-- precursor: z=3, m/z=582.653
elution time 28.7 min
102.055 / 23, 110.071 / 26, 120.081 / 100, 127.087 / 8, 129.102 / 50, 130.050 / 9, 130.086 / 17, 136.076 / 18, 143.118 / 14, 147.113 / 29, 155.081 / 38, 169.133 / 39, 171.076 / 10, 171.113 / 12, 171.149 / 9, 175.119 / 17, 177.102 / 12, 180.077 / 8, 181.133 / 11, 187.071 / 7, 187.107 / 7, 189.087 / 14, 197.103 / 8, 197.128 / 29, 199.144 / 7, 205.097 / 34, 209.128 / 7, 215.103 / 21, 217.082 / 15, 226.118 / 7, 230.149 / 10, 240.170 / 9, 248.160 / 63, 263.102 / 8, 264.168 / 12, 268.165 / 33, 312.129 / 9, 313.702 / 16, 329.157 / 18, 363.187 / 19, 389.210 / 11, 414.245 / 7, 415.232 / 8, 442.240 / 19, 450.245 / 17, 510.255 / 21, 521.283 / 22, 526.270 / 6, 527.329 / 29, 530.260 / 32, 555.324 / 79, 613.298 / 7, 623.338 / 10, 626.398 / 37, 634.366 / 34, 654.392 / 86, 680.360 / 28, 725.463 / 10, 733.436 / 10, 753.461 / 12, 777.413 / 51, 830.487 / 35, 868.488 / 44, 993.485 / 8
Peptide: GRDLLVVDTPGLFDTK - 0.99
Mods: none
Molecular formula: C78H128N20O25
Theoretical neutral mass: 1744.9359 Da
Share of listed intensity explained: 70%
Bond coverage: 13 of 15
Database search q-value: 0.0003
Protein: AIG1-type G domain-containing protein (LOC100147160, A0A3Q2GW83)
Protein's organism: Equus caballus
Order not fixed by the main ion series: G1-D3
Marked peaks:
- 120.08: immonium F
- 127.09: internal PG-CO
- 129.10: y1-H2O+
- 130.09: y1-NH3+
- 143.12: internal GL-CO
- 147.11: y1+
- 155.08: internal PG
- 171.11: internal GL
- 171.15: internal VV-CO
- 187.11: internal VD-CO
- 189.09: internal DT-CO
- 197.10: b2-NH3+
- 199.14: internal VV
- 215.10: internal VD
- 217.08: internal DT
- 230.15: y2-H2O+
- 248.16: y2+
- 263.10: internal FD
- 268.17: internal PGL
- 312.13: b3-NH3+
- 329.16: b3+
- 363.19: y3+
- 389.21: y7++
- 414.25: a4+
- 415.23: internal PGLF
- 442.24: b4+
- 510.26: y4+
- 527.33: a5+
- 530.26: internal PGLFD
- 555.32: b5+
- 623.34: y5+
- 626.40: a6+
- 654.39: b6+
- 680.36: y6+
- 725.46: a7+
- 753.46: b7+
- 777.41: y7+
- 868.49: b8+
- 993.49: y9+

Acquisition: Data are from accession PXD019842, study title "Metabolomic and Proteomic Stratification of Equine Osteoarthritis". organism=Equus caballus. Sample details: material: synovial fluid; extract: ProteoMiner depleted. Protease used: trypsin. Tandem mass spectra were obtained on Q Exactive.